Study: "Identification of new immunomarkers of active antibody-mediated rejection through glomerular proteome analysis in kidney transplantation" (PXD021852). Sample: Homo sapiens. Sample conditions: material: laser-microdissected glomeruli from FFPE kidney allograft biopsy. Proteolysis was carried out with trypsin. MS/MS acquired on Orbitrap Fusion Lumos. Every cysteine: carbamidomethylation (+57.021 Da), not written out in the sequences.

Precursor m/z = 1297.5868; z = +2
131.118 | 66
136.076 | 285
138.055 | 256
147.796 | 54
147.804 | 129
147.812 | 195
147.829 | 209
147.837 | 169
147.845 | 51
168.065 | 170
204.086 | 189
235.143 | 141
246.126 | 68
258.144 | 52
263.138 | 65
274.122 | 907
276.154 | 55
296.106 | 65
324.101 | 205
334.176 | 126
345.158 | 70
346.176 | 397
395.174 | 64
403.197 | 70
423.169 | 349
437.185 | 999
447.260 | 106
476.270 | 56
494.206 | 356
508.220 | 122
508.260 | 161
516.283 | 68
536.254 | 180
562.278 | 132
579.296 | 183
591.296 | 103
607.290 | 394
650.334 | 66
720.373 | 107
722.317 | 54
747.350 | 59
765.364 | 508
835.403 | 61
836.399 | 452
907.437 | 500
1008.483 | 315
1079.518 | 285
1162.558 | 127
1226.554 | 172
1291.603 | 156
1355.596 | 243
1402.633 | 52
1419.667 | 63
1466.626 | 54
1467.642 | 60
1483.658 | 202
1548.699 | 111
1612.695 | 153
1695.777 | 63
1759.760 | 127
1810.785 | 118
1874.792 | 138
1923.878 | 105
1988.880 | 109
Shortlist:
1) LCYVALDFEQEM[Oxidation]ATAAS[Formyl]SSSLEK (prob. 0.50)
2) LCYVALDFEQEM[Oxidation]ATAASSS[Formyl]SLEK (prob. 0.35)
Fragment ions, taking the likeliest candidate: {"y2": 276.15, "y4": 476.27, "y6": 650.33, "y7": 765.36, "y8": 836.40, "y9": 907.44, "y10": 1008.48, "y11": 1079.52, "y12": 1226.55, "y13": 1355.60, "y14": 1483.66, "y15": 1612.70, "y16": 1759.76, "y17": 1874.79, "b2": 274.12, "b3": 437.19, "b4": 536.25, "b5": 607.29, "b6": 720.37, "b7": 835.40, "y2-H2O": 258.14, "y7-H2O": 747.35, "y12-CH4SO": 1162.56, "y13-CH4SO": 1291.60, "y14-NH3": 1466.63, "y15-CH4SO": 1548.70, "y16-CH4SO": 1695.78, "y17-CH4SO": 1810.79, "y18-CH4SO": 1923.88, "a2": 246.13, "a4": 508.26, "a5": 579.30, "internal YV-CO": 235.14, "internal YV": 263.14, "internal CY-CO": 296.11, "internal CY": 324.10, "internal YVA": 334.18, "internal CYV": 423.17, "internal YVAL": 447.26, "internal CYVA": 494.21, "immonium Y": 136.08}